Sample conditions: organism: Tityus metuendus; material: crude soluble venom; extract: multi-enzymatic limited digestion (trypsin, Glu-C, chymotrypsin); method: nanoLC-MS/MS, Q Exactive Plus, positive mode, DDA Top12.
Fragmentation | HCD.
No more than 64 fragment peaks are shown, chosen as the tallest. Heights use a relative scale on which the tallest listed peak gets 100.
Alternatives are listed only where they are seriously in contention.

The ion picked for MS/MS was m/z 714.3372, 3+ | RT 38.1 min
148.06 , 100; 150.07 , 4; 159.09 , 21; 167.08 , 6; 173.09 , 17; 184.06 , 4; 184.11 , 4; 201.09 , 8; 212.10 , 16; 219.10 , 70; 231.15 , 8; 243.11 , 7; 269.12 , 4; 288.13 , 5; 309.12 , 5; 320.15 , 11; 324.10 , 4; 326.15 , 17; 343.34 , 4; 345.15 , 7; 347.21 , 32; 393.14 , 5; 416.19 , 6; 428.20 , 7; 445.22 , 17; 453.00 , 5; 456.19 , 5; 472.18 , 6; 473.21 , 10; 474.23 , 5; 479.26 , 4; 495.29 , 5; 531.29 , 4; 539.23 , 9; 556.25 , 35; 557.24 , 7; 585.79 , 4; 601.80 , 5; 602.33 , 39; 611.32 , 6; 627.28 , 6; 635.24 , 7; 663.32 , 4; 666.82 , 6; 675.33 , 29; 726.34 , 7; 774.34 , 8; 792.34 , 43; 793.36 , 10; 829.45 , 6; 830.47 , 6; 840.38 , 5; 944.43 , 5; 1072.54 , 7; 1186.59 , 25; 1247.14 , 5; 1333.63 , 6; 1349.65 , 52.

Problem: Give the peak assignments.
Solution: {"y1 +E": 148.06, "y2 +A": 219.10, "y3 +T": 320.15, "y8": 792.34, "b3 +KAF": 347.21, "b5 +PS": 531.29, "b6 +A": 602.33, "b8 +IN": 829.45, "b9(2+) +Q": 479.26, "b10 +D": 1072.54, "b11 +N": 1186.59, "b12 +Y": 1349.65, "b12(2+)": 675.33, "y2-18": 201.09, "y8-18": 774.34, "b12-17(2+)": 666.82, "int. TA": 173.09, "int. PN-28": 184.11, "int. PN": 212.10, "int. NQ": 243.11, "int. PNG": 269.12, "int. PNGG": 326.15, "int. DNY": 393.14, "int. NQDN": 472.18, "int. PNGGF": 473.21, "int. PSAINQ": 611.32}

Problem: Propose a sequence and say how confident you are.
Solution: KAFPSAINQDNYPNGGFTAE
Conf.: very strong, 99%
Not ruled out: n/a